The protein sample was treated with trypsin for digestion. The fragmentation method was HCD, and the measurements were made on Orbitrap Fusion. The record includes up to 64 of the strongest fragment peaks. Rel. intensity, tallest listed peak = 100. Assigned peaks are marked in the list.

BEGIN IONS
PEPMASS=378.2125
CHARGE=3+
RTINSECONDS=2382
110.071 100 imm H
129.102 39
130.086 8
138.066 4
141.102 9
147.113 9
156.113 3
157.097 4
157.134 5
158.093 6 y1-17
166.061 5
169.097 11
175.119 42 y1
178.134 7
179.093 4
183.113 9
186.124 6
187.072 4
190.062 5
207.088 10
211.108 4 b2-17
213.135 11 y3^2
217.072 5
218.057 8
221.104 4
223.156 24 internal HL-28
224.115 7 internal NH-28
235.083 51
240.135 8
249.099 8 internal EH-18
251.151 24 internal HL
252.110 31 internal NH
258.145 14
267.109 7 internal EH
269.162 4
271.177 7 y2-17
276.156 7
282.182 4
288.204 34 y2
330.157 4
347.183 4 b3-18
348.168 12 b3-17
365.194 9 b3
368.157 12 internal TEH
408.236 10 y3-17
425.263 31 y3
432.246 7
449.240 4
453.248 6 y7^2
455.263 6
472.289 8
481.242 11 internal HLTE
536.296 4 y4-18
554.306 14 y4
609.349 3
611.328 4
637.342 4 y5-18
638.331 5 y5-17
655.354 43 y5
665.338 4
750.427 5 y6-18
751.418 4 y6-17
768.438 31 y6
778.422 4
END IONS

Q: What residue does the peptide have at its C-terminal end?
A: Arginine (R).

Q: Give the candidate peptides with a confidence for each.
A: INHLTEHLR 0.99

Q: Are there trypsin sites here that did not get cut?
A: No missed cleavages.

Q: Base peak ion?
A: m/z 110.071 is identified as imm H, representing the immonium ion of histidine.